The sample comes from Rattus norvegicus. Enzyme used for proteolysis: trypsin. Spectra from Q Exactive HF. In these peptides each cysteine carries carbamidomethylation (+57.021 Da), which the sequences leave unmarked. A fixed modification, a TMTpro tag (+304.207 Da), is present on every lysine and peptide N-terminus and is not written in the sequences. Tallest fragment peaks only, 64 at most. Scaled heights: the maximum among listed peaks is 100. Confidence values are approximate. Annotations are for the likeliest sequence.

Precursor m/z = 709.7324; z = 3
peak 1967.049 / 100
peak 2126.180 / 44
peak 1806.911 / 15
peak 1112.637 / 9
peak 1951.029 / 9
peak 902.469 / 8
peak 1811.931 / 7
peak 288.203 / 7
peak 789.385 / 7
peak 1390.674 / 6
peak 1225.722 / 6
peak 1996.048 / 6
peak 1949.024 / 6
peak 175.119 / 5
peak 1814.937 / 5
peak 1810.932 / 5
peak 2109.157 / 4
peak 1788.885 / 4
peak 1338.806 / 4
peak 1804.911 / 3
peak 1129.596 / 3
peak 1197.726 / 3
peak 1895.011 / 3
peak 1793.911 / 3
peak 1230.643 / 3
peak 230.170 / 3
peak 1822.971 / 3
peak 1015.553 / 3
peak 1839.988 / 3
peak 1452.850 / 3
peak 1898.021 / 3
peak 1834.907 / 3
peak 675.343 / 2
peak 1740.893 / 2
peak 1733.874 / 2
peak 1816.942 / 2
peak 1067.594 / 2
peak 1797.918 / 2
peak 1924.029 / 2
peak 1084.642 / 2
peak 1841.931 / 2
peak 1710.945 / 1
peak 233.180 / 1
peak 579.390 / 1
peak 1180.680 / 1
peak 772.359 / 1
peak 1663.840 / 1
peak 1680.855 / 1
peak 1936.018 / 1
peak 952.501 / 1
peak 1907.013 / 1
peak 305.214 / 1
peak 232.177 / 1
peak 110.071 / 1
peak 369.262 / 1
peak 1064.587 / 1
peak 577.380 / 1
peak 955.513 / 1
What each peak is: 1112.637 = b4, 902.469 = y8, 288.203 = y2, 789.385 = y7, 1390.674 = y12, 1225.722 = b5, 175.119 = y1, 1338.806 = b6, 1129.596 = y10, 1197.726 = a5, 1230.643 = y11, 1822.971 = b11-NH3, 1015.553 = y9, 1839.988 = b11, 1452.850 = b7, 675.343 = y6, 1084.642 = a4, 1710.945 = b10, 772.359 = y7-NH3, 305.214 = cleaved tag, 369.262 = b1 2+
Hits:
1) KCTNILNSNGELR [high, 99%]
Mods: only the fixed ones
Chemical formula: C77[13C]14H157N23[15N]4O28S
Calculated mass: 2126.1763 Da
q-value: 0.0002
From protein: Plasma membrane calcium-transporting ATPase 3 (Atp2b3, Q64568)
Precursor neutral mass: 2126.175 Da